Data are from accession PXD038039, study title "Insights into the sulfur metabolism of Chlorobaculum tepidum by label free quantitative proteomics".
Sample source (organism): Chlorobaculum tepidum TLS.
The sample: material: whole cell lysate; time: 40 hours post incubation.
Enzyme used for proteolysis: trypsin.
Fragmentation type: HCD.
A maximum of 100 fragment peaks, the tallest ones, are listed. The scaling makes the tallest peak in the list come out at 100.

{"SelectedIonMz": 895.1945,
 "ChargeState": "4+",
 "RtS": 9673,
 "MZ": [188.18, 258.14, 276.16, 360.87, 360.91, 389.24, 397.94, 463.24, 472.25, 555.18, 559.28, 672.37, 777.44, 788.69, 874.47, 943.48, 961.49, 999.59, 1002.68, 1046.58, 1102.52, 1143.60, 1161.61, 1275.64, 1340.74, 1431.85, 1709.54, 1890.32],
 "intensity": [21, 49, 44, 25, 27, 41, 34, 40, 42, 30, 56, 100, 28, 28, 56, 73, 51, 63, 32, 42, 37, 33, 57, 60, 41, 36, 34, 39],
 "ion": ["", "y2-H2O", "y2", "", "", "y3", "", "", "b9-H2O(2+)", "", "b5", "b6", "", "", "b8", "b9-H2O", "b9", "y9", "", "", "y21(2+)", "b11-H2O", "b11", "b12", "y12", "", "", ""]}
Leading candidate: SRSDLLTTSLSNVSTATDDGSEGFHGNVVQLLEK
Chance of being right: 0.90
Alternatives: none found
Modified residues: none
Chemical formula: C150H245N43O58
Monoisotopic mass: 3576.7544 Da
Mass error: -1.5 ppm
Intensity explained: 66%
Cleavages seen: 11 of 33
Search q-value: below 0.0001
Source protein: Dihydroorotate dehydrogenase, electron transfer subunit (pyrDII, Q8KB48)
Position in protein: 147-180
Taxon: Chlorobaculum tepidum
Order not shown by the fragments: S1-L5, L10-S11, S14-E22, G23-H25, G26-L31, E33-K34